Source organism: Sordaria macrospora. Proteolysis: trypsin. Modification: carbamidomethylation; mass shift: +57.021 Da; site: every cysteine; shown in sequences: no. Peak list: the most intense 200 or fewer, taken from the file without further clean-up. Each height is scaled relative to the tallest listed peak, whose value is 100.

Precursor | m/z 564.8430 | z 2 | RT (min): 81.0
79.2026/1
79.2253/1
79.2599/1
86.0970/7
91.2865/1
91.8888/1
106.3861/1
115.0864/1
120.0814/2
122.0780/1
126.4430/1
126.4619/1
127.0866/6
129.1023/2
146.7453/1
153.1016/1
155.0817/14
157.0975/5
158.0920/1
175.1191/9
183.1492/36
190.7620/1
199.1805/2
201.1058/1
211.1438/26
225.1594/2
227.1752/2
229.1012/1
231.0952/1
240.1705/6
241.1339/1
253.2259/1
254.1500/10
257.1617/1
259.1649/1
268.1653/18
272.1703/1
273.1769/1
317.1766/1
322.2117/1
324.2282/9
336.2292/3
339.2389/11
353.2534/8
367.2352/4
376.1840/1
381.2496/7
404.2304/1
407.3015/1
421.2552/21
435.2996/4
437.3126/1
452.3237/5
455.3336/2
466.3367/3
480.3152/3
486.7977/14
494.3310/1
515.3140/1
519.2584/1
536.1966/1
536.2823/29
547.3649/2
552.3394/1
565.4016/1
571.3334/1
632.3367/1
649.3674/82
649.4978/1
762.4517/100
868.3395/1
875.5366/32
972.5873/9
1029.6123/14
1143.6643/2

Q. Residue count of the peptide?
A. It has 10 residues.

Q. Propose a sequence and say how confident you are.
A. VGPLLLDFVR
Match probability: 99%

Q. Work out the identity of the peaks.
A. immonium L/I 86.0970 | immonium F 120.0814 | internal GP-CO 127.0866 | a2 129.1023 | internal GP 155.0817 | b2 157.0975 | y1-NH3 158.0920 | y1 175.1191 | internal PL-CO 183.1492 | internal LL-CO 199.1805 | internal PL 211.1438 | internal LL 227.1752 | b3 254.1500 | y2-NH3 257.1617 | internal GPL 268.1653 | internal PLL 324.2282 | a4 339.2389 | b4 367.2352 | internal LDF 376.1840 | internal GPLL 381.2496 | y3-NH3 404.2304 | y3 421.2552 | internal PLLL 437.3126 | a5 452.3237 | b5 480.3152 | y8++ 486.7977 | y9++ 515.3140 | y4-NH3 519.2584 | y4 536.2823 | internal PLLLD 552.3394 | y5-NH3 632.3367 | y5 649.3674 | y6 762.4517 | y7 875.5366 | y8 972.5873 | y9 1029.6123

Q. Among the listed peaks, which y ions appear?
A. y1, y3, y4, y5, y6, y7, y8 and y9.

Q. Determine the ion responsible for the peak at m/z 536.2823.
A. You are looking at y4 at m/z 536.2823, which corresponds to the last 4 residues (DFVR), charge 1+.

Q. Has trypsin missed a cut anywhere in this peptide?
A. Count: 0.

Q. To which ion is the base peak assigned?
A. Peak at m/z 762.4517, assigned y6: the last 6 residues (LLDFVR), charge 1+.